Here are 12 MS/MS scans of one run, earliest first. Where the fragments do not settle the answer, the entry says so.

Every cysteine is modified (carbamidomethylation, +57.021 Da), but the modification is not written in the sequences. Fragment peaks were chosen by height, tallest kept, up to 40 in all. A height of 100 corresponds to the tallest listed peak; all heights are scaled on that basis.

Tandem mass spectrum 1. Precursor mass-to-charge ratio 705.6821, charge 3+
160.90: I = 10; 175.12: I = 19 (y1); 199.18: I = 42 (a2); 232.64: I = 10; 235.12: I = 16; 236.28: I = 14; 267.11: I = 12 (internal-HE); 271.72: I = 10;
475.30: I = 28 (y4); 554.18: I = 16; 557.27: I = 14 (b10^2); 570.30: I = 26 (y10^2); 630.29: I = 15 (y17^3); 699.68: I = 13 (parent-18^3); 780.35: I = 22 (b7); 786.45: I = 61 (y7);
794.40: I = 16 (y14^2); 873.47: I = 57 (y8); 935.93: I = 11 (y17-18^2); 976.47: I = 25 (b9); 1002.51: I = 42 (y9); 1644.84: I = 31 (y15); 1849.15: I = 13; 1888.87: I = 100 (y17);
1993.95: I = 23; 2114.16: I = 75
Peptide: LLDEGHDPVHESPVDTAKR, probability 90%
Protein: Secretogranin-1 (Chgb, O35314) | Taxon: Rattus norvegicus

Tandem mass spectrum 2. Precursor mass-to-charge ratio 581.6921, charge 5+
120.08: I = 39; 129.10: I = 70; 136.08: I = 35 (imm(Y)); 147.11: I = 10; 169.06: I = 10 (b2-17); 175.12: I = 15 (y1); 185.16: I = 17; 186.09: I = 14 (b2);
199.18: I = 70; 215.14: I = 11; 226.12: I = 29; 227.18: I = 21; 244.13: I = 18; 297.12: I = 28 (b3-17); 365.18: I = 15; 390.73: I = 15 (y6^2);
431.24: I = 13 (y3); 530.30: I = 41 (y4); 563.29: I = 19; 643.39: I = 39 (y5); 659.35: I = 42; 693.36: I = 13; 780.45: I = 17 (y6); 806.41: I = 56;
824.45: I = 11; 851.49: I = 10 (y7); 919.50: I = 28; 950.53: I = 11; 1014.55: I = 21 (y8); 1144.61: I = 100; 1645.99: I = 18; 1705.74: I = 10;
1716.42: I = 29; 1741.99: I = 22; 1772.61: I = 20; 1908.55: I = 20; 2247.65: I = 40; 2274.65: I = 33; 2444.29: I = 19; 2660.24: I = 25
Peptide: QGQLVEHDQLRDEQDVYAHLVQQR, probability 90%
Looks chimeric with: LLEDKPQIFGEQVAR, 3+, precursor 581.65. Ions: b2 at 227.18, y6 at 659.35, y7 at 806.41, b7 at 824.45, y8 at 919.50, y10 at 1144.61

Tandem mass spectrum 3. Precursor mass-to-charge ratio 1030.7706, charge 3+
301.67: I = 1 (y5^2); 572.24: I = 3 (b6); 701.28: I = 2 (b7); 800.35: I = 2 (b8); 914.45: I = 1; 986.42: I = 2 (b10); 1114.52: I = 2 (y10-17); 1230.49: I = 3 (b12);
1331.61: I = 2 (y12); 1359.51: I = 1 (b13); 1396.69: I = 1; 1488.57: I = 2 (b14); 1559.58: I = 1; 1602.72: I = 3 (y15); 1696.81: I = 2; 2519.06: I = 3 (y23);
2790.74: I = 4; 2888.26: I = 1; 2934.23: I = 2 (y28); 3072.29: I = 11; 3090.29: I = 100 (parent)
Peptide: RGGGEDEVGEEDEEAAEAEAEAEEAERAR, probability 90%
Protein: Neurosecretory protein VGF (Vgf, P20156) | Taxon: Rattus norvegicus

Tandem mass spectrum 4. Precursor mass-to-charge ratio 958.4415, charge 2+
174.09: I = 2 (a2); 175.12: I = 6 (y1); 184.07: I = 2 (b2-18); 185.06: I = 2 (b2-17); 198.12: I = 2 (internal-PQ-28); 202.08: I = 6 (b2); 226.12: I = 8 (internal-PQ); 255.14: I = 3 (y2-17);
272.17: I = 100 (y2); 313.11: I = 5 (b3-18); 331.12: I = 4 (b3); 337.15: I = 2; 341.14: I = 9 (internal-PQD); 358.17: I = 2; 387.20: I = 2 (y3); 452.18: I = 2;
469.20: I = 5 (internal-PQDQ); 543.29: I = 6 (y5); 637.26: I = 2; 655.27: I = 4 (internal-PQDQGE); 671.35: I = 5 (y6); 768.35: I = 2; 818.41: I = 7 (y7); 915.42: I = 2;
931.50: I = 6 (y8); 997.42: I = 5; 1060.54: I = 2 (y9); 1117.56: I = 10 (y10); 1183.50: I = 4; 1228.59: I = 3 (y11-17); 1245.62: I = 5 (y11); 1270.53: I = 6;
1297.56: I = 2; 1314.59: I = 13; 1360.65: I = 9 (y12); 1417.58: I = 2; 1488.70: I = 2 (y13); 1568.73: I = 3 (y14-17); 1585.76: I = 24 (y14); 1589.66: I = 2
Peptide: NSEPQDQGELFQGVDPR, probability 99%
Protein: Neurosecretory protein VGF (Vgf, P20156) | Taxon: Rattus norvegicus

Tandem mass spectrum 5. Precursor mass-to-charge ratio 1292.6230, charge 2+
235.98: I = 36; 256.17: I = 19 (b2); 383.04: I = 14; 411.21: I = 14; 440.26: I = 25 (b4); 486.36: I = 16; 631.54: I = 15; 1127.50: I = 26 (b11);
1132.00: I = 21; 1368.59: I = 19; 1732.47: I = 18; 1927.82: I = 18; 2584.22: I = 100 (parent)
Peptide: RVPSPGSSEDDLQEEEQLEQAIK, probability 60%

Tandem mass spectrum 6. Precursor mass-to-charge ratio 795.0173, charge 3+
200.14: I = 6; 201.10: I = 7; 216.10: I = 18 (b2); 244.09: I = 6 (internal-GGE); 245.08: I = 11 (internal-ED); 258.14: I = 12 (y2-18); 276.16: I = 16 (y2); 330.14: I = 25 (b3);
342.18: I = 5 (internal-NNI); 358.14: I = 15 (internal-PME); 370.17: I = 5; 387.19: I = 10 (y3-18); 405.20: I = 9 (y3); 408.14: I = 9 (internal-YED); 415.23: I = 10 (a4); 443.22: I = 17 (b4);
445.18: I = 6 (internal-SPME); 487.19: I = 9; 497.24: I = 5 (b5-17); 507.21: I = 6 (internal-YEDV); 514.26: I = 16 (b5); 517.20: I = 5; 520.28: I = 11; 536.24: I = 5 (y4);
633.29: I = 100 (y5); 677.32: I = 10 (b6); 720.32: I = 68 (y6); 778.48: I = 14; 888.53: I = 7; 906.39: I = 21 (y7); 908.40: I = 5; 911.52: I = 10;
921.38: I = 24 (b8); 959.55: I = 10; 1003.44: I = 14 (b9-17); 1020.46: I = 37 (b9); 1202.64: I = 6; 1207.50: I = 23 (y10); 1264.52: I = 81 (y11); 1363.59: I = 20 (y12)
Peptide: TNNIAYEDVVGGEDWSPMEEK, probability 99%

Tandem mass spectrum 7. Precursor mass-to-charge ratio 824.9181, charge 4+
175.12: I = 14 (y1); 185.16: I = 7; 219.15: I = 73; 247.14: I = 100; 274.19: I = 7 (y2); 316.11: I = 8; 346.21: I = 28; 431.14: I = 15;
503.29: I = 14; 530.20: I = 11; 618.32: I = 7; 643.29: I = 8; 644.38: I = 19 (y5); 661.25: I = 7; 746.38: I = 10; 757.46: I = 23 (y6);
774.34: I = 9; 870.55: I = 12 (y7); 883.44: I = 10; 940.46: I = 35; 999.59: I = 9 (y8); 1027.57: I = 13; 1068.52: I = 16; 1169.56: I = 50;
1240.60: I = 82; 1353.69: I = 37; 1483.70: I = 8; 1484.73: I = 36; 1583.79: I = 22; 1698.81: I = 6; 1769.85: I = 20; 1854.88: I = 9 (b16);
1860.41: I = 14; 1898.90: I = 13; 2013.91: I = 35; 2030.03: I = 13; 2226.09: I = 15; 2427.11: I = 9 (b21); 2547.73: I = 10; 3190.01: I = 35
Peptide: TDKPRPEDKDDLDVTELSNEELLEQLVR, probability 90%
Protein: Lamina-associated polypeptide 2, isoform beta (Tmpo, Q62733) | Taxon: Rattus norvegicus
Looks chimeric with: VFVLDEADVMIATQGHQDQSIR, 3+, precursor 824.75. Ions: b2 at 247.14, b3 at 346.21, y4 at 503.29, y5 at 618.32, y6 at 746.38, y7 at 883.44, y8 at 940.46, y9 at 1068.52, y10 at 1169.56, y12 at 1353.69, y13 at 1484.73, y20 at 2226.09

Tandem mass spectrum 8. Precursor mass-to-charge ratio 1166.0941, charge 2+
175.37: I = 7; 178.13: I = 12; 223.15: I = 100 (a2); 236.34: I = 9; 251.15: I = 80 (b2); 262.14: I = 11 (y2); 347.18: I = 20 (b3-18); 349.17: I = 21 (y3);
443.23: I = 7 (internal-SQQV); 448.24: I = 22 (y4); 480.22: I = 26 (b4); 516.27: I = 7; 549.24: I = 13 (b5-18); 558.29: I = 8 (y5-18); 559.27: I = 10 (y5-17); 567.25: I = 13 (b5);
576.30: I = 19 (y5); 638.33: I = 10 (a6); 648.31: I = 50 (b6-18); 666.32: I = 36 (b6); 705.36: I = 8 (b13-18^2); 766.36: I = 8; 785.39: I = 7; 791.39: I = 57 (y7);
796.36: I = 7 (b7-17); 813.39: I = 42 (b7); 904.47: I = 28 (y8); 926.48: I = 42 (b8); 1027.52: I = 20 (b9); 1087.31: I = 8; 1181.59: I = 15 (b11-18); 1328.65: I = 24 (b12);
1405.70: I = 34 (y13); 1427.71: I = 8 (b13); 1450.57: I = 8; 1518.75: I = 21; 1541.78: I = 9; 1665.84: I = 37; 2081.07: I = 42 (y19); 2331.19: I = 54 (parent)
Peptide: HINDSVFLTTAEVISQQVSDK, probability 99%
Protein: NADP-dependent malic enzyme (Me1, P13697) | Taxon: Rattus norvegicus

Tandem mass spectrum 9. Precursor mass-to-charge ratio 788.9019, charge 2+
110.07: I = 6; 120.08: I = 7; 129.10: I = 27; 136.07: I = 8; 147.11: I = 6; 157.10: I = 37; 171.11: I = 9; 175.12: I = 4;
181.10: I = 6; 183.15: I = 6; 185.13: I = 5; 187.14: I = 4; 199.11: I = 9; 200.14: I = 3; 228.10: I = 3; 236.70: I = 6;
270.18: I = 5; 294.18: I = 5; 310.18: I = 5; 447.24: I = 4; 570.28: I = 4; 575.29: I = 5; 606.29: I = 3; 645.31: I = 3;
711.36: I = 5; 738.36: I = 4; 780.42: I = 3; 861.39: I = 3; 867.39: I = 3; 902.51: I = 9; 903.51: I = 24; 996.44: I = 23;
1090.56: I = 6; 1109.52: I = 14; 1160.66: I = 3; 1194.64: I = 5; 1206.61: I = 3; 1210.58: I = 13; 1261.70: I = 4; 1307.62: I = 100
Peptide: none found

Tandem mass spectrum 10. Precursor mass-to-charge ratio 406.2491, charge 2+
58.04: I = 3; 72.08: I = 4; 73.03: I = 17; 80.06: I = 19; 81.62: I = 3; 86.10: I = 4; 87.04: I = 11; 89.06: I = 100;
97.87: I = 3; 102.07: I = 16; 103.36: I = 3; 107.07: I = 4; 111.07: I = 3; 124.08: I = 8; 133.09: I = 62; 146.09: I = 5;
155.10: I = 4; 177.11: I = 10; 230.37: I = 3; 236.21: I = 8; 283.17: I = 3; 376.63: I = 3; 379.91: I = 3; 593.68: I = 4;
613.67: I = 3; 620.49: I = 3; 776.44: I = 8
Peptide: no peptide assigned

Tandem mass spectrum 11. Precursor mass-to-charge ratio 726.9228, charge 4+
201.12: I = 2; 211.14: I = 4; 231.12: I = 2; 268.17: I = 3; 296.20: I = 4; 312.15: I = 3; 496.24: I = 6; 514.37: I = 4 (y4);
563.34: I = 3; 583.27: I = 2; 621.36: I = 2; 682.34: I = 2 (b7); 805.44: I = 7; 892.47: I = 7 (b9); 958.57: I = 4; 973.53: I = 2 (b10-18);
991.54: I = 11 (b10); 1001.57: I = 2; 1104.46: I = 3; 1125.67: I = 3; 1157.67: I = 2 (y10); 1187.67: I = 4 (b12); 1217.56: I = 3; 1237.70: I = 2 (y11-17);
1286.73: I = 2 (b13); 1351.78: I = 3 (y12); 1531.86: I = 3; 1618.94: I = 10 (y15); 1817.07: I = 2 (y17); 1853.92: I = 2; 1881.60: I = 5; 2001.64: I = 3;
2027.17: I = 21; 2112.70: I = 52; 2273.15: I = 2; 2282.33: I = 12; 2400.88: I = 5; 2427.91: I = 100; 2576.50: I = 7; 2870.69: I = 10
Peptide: VSPSPVDPIVPVVPIGPPPAGFRDILLR, probability 90%
Protein: Pyruvate carboxylase, mitochondrial (Pc, P52873) | Taxon: Rattus norvegicus

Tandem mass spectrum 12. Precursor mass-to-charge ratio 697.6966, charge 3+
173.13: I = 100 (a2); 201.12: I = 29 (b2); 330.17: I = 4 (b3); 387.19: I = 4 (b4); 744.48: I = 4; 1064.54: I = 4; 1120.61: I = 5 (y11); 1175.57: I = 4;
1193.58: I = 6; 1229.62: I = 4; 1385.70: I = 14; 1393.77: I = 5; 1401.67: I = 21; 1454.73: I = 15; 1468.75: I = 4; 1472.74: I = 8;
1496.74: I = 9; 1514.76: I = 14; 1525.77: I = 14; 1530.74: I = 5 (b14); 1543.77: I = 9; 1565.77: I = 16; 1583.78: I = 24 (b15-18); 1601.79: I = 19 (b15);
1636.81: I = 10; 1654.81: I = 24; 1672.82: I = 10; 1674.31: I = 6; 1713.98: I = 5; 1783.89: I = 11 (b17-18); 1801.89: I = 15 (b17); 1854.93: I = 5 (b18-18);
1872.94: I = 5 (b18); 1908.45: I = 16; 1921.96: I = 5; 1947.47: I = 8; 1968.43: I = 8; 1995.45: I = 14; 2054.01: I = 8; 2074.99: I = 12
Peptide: SLEGVQDELHTLAHALSAIS, probability 90%
Protein: Tyrosine 3-monooxygenase (Th, P04177) | Taxon: Rattus norvegicus

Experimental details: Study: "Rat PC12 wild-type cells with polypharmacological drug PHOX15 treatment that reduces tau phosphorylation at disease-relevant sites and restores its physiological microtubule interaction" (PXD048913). The biological source of the sample is Rattus norvegicus. NGF-differentiated PC12 cells were lysed in 8 M urea, reduced, alkylated and digested with trypsin/Lys-C; phosphopeptides were enriched with TiO2. Nano-LC on a PepMap C18 column, 180 min gradient, Q Exactive, label-free quantification. enzyme=trypsin. Instrument for these spectra: Q Exactive.